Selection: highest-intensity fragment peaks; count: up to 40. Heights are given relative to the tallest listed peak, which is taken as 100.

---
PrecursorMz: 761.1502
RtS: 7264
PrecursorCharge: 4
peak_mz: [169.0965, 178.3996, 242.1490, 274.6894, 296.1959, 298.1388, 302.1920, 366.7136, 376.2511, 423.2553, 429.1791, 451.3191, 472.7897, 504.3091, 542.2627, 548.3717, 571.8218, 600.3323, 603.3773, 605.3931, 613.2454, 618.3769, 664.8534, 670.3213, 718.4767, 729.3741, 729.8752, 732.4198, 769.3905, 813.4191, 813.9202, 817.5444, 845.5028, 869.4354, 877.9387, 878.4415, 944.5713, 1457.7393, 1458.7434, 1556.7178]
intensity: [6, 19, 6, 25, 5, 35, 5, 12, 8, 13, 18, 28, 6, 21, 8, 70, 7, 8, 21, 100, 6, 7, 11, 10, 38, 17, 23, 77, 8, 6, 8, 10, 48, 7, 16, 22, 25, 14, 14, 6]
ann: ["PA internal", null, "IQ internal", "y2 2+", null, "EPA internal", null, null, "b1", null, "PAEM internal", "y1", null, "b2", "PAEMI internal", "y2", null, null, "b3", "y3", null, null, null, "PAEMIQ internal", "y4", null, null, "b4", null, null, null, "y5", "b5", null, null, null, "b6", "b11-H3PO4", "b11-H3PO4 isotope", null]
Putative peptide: (tmtpro)-AQVEIVT(ph)DGEEPAEMIQVLGPK(tmtpro) - 99%
Modified residues: a TMTpro tag on the N-terminus, phosphorylation on T7 and a TMTpro tag on K22
Formula: C118[13C]14H220N27[15N]4O45PS
Error: +0.9 ppm
Explained intensity: 73%
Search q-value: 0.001
Taxon: Homo sapiens
Precursor neutral mass: 3040.572 Da
Stretches of unproven order: T7-Q17

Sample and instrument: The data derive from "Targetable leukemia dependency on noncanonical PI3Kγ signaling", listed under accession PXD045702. The biological source of the sample is Homo sapiens. Sample details: extract: phosphopeptide enrichment (Fe-NTA). Peptides were produced with trypsin as the protease. Acquisition: HCD on Orbitrap Fusion Lumos.